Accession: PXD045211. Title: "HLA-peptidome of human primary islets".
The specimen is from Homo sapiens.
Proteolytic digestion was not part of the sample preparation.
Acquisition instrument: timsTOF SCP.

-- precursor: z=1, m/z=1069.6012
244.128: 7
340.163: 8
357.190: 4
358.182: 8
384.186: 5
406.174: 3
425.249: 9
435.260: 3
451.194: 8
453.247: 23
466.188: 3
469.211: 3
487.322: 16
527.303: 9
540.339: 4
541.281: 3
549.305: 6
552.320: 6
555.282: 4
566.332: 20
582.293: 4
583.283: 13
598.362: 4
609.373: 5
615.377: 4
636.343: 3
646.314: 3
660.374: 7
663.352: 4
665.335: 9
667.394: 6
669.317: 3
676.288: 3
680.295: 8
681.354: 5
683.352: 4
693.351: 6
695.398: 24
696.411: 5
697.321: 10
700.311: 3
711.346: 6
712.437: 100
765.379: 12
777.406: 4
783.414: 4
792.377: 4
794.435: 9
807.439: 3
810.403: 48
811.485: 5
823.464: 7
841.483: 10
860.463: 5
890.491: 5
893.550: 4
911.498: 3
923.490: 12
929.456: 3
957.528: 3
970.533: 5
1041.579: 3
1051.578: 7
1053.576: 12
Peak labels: 712.44 y6 | 810.40 b7 | 695.40 y6-NH3 | 453.25 internal PQNL | 566.33 internal PQNLI | 487.32 y4 | 583.28 b5 | 923.49 b8 | 841.48 y7 | 697.32 b6 | 680.30 b6-NH3 | 340.16 internal PQN | 823.46 y7-H2O | 1051.58 parent-H2O | 696.41 y6-NH3 M+1 | 970.53 y8 | 555.28 a5 | 598.36 y5-NH3 | 792.38 b7-H2O | 615.38 y5 | 669.32 a6 | 469.21 internal EPQN
Best candidate: VEEPQNLIK
Estimated confidence: 99%
Molecular formula: C47H80N12O16 | Error: +11.6 ppm | Cleavages seen: 8 of 8 | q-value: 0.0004 | Precursor neutral mass: 1068.594 Da | Residues the ladder does not order: none